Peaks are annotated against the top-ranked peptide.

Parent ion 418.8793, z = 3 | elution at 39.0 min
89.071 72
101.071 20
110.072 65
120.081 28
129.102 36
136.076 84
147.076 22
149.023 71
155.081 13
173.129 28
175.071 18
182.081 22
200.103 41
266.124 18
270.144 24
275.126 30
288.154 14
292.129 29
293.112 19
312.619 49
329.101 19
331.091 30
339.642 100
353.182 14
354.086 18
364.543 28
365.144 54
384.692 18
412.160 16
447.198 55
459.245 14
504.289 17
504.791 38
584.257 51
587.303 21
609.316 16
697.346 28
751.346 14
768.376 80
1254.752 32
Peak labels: 182.081 y1; 447.198 y3; 584.257 y4; 697.346 y5; 768.376 y6; 384.692 y6++; 200.103 b2; 292.129 y2-H2O; 293.112 y2-NH3; 751.346 y6-NH3; 270.144 int(SSI-H2O); 288.154 int(SSI); 459.245 int(ALHH); 101.071 imm Q; 110.072 imm H; 136.076 imm Y
Peptide call: AQSSIALHHQY - firm
Modified residues: none
Elemental formula: C55H83N17O17
Monoisotopic mass: 1253.6153 Da
Precursor error: +0.6 ppm
Matched intensity: 42%
Precursor neutral mass: 1253.616 Da

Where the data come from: Sample source (organism): Homo sapiens. Experimental condition: extract: MHC class I immunoprecipitated peptides. Prep note: protease digestion skipped. Spectrometer: orbitrap.